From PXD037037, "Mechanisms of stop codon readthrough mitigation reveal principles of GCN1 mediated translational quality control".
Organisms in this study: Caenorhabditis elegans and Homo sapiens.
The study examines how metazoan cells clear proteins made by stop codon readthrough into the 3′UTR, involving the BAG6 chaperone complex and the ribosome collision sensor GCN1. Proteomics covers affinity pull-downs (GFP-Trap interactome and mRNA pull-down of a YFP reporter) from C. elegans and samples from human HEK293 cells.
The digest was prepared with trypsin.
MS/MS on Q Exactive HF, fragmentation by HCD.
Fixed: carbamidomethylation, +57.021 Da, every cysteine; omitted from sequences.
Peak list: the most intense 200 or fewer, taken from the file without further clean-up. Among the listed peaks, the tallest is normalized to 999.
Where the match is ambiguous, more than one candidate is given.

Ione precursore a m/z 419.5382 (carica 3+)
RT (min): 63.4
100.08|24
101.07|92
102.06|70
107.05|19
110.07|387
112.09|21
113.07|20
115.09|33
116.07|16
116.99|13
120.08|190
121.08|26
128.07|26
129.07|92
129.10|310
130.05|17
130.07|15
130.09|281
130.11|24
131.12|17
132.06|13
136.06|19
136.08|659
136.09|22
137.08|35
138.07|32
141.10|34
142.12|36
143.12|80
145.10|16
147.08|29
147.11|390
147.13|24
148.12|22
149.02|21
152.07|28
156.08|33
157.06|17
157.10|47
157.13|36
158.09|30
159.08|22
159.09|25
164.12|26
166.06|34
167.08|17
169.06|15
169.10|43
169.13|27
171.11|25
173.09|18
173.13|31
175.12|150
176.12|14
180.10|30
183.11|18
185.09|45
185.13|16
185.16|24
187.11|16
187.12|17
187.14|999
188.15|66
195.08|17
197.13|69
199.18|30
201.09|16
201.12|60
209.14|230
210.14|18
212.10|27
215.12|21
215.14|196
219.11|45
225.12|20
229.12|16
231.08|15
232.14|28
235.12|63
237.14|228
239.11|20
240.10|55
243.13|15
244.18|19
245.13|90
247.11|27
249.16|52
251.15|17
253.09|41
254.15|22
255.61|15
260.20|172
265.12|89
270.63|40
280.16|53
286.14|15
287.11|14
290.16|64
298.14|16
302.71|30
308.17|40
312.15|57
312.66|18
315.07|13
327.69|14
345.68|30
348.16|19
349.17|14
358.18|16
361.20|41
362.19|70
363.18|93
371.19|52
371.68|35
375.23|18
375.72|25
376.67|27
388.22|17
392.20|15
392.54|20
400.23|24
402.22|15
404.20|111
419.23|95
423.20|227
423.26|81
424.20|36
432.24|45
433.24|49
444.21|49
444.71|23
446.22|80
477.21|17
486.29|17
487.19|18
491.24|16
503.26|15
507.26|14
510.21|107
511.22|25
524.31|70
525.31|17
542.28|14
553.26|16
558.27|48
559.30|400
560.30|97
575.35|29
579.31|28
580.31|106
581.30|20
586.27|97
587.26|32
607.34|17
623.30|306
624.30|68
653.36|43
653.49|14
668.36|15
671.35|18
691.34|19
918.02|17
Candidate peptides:
- HVADYM(ox)TYLK (confidence 0.99)
Mods: oxidation on M6; Elemental formula: C57H85N13O17S; Calculated mass: 1255.5907 Da; Cleavages seen: 8 of 9; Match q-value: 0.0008; Taxon: Caenorhabditis elegans
Matched peaks:
H immonium 110.07
y1-H2O 129.10
y1-NH3 130.09
Y immonium 136.08
Y immonium isotope 137.08
y1 147.11
y1 isotope 148.12
a2 209.14
a2 isotope 210.14
b4²⁺ 212.10
b2 237.14
y2 260.20
int. VAD 286.14
b3-H2O 290.16
b3 308.17
b4 423.20
y3 423.26
b4 isotope 424.20
y4 524.31
y4 isotope 525.31
a5 558.27
b5 586.27
b5 isotope 587.26
y5-CH4SO 607.34
y5 671.35